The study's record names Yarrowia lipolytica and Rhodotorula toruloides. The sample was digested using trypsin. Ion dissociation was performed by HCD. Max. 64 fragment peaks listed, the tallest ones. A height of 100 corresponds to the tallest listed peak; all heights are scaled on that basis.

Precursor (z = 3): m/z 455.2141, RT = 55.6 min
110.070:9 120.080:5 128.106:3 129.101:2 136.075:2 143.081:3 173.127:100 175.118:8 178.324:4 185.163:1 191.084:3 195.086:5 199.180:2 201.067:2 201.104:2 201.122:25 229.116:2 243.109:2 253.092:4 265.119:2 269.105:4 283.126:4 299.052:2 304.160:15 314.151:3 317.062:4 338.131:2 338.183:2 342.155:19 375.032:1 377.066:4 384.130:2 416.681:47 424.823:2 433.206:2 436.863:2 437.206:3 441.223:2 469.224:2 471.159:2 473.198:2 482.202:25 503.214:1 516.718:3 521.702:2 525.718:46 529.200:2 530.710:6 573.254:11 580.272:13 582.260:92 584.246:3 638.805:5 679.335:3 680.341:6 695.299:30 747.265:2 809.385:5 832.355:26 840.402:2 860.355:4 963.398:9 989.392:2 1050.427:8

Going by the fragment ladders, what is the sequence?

Since the precursor at m/z 455.2141 has charge 3+, its neutral mass is 1362.620 Da.

Reading from the C-terminal end, the y series starts at water plus a proton (19.018):
y1 175.118: +156.100 = R
y2 304.160: +129.042 = E
y3 433.206: +129.046 = E
y4 580.272: +147.066 = F
y5 695.299: +115.027 = D
y6 832.355: +137.056 = H
y7 963.398: +131.043 = M
y8 1050.427: +87.029 = S
Intact peptide (MH+) less the final y ion: 313.20 = a gap of unknown composition

That gives [gap 313.20]SMHDFEER; these steps do not settle the rest.

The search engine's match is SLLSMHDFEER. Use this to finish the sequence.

Gap 313.20 -> SLL (313.200)
The whole peptide comes to 1362.624 Da, against 1362.620 measured.

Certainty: very high, 99%
Annotation:
H immonium 110.07
F immonium 120.08
a2 173.13
y1 175.12
b2 201.12
HD internal 253.09
MH internal 269.11
y2 304.16
MHD internal 384.13
y6^2 416.68
y3 433.21
LSMH internal 469.22
y7-H2O^2 473.20
y7^2 482.20
y8-H2O^2 516.72
y8^2 525.72
HDFE internal 529.20
y9-H2O^2 573.25
y4 580.27
y9^2 582.26
y10^2 638.81
y5 695.30
y6 832.36
y7 963.40
y8 1050.43